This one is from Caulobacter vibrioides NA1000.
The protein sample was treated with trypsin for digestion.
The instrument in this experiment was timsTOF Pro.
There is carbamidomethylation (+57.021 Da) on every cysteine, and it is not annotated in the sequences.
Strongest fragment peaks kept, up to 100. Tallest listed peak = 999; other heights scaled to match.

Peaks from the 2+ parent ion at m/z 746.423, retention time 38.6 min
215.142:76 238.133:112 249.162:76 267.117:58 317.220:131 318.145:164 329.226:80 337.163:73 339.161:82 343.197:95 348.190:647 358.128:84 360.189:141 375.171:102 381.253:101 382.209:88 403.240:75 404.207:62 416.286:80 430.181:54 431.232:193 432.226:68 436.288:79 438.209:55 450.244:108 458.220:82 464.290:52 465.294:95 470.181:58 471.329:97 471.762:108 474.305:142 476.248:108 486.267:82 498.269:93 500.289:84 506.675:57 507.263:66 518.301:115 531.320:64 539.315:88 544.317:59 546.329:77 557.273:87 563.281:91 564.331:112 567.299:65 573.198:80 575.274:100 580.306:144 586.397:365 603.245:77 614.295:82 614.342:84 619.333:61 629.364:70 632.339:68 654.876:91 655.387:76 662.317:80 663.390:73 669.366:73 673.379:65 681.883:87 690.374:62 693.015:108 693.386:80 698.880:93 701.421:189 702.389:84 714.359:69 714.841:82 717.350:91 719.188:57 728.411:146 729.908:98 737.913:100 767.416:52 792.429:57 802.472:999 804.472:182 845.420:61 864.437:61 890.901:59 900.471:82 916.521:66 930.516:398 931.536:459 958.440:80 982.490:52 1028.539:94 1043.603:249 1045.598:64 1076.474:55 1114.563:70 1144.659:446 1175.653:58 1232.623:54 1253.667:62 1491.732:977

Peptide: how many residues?
14 residues long.

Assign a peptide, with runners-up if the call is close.
LAYTLQTDLGVAVK
Est. probability: 0.99

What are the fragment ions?
317.220 is y3, 416.286 is y4, 586.397 is y6, 701.421 is y7, 802.472 is y8, 930.516 is y9, 1043.603 is y10, 1144.659 is y11, 348.190 is b3, 690.374 is b6, 1175.653 is b11, 431.232 is b4-H2O, 544.317 is b5-H2O, 737.913 is prec-NH3++, 343.197 is int TLQ

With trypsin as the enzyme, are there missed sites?
Missed sites: 0.

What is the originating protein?
Carboxypeptidase S1 (CCNA_03531, A0A0H3CDB9), residues 225 to 238.

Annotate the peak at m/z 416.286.
m/z 416.286 is y4: the last 4 residues (VAVK), charge 1+.

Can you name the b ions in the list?
b3, b6 and b11.